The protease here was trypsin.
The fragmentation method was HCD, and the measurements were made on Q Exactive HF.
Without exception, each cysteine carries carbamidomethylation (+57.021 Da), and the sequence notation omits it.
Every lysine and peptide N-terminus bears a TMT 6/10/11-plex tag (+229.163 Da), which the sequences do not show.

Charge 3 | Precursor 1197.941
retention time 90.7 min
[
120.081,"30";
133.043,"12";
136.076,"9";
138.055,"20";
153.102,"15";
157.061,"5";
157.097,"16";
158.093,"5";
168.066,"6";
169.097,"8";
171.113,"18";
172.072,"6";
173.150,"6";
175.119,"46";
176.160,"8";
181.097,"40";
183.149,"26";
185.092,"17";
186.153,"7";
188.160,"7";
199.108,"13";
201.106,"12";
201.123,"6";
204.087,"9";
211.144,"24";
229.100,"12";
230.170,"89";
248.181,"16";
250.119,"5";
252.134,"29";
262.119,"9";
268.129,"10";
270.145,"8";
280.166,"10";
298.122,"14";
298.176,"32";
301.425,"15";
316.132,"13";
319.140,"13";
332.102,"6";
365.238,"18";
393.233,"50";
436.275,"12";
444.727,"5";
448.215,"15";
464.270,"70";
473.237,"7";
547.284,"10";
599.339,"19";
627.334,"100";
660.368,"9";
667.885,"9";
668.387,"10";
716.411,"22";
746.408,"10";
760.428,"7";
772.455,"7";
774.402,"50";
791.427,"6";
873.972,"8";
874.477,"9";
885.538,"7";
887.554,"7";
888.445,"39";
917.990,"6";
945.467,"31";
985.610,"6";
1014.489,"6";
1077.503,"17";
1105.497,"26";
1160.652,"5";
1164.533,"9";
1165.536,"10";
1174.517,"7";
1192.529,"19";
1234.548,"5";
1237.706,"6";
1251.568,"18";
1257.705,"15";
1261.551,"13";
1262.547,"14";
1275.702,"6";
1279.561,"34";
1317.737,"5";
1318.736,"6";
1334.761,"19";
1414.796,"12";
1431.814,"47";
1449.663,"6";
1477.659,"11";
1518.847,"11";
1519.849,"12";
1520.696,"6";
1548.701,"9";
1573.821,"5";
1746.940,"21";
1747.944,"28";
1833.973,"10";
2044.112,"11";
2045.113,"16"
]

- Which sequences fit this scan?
  YAYFNGCSSPTAPLSPMSPPGYKLVTGDR
Conf.: 0.99
Alternatives: none

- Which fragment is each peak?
  - 120.081: immonium F
- 133.043: immonium C(cam)
- 136.076: immonium Y
- 157.097: SP-CO internal
- 158.093: y1-NH3
- 169.097: AP internal
- 171.113: PT-CO internal
- 172.072: NG internal
- 175.119: y1
- 181.097: PT-H2O internal
- 183.149: PL-CO internal
- 185.092: SP internal
- 199.108: PT internal
- 201.106: PM-CO internal
- 201.123: LS internal
- 211.144: PL internal
- 229.100: PM internal
- 230.170: intact tag
- 252.134: PPG internal
- 262.119: FN internal
- 270.145: PTA internal
- 280.166: PLS-H2O internal
- 298.122: SPM-H2O internal
- 298.176: PLS internal
- 316.132: SPM internal
- 319.140: FNG internal
- 332.102: NGC internal
- 365.238: a1
- 393.233: b1
- 436.275: a2
- 448.215: y4
- 464.270: b2
- 547.284: y5
- 599.339: a3
- 627.334: b3
- 660.368: y6
- 667.885: y10²⁺
- 668.387: y10²⁺+i
- 716.411: y11²⁺
- 746.408: a4
- 772.455: PPGYK internal
- 774.402: b4
- 873.972: y14²⁺
- 874.477: y14²⁺+i
- 885.538: PPGYKL internal
- 887.554: PGYKLV internal
- 888.445: b5
- 945.467: b6
- 1077.503: a7
- 1105.497: b7
- 1164.533: a8
- 1165.536: a8+i
- 1174.517: b8-H2O
- 1192.529: b8
- 1237.706: y9
- 1251.568: a9
- 1261.551: b9-H2O
- 1262.547: b9-H2O+i
- 1279.561: b9
- 1317.737: y10-NH3
- 1318.736: y10-NH3+i
- 1334.761: y10
- 1414.796: y11-NH3
- 1431.814: y11
- 1449.663: a11
- 1477.659: b11
- 1518.847: y12
- 1519.849: y12+i
- 1520.696: a12
- 1548.701: b12
- 1746.940: y14
- 1747.944: y14+i
- 1833.973: y15
- 2044.112: y17
- 2045.113: y17+i

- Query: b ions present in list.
  b1, b2, b3, b4, b5, b6, b7, b8, b9, b11 and b12.